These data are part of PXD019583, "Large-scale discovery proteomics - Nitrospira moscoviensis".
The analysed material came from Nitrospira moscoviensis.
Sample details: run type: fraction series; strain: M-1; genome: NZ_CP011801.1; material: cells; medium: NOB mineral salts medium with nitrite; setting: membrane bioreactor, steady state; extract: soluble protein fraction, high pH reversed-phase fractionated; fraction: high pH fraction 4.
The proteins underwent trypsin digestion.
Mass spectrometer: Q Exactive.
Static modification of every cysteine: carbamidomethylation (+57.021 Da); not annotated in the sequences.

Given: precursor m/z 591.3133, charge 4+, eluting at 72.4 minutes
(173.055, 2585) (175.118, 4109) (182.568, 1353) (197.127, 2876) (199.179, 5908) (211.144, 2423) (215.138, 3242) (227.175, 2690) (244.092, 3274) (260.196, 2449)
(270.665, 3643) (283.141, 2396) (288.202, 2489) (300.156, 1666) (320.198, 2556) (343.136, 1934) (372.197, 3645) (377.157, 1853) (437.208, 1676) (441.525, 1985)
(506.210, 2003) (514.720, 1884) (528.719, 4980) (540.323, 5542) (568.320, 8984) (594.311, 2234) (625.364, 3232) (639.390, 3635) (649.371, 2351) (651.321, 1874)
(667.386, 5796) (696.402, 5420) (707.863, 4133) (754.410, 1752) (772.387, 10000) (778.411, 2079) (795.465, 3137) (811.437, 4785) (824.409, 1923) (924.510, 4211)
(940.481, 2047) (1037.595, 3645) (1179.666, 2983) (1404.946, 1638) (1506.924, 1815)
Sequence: TGGRPVVSGEDGAAALEVAHEVLK, 99%
Intensity explained: 45%
From protein: Putative Oxidoreductase, Gfo/Idh/MocA family (NITMOv2_3534, A0A0K2GG66)
Residues: 282-305
Observed mass: 2361.224 Da
Stretches of unproven order: T1-R4, P5-V6, S8-G9, D11-A13, H20-V22, L23-K24
Interpreted peaks: 244.09 -> int. DGA; 260.20 -> y2; 300.16 -> int. EVA; 372.20 -> b4; 540.32 -> a6; 568.32 -> b6; 625.36 -> y5; 639.39 -> a7; 649.37 -> b7-H2O; 667.39 -> b7; 696.40 -> y6; 795.47 -> y7; 811.44 -> b9; 924.51 -> y8; 940.48 -> b10; 1037.60 -> y9; 1179.67 -> y11